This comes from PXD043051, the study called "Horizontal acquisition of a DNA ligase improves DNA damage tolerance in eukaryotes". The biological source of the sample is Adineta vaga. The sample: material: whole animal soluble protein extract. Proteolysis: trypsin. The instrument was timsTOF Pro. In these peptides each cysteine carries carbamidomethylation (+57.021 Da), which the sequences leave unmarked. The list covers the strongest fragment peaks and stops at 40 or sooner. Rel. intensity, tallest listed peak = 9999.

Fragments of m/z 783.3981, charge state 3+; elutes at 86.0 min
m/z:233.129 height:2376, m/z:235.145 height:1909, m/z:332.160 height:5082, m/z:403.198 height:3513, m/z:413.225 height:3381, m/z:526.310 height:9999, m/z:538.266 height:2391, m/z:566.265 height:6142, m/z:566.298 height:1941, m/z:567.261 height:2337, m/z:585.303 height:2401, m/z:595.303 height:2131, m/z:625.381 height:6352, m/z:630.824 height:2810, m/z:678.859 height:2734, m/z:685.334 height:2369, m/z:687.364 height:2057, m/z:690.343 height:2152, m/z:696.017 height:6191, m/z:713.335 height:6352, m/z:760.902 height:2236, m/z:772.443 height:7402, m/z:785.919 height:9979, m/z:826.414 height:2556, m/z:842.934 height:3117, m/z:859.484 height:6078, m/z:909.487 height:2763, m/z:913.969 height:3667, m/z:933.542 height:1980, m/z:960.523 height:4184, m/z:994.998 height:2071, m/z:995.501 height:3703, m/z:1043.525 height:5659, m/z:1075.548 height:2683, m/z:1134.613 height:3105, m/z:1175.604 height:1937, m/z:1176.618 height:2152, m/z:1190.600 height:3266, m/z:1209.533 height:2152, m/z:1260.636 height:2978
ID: unknown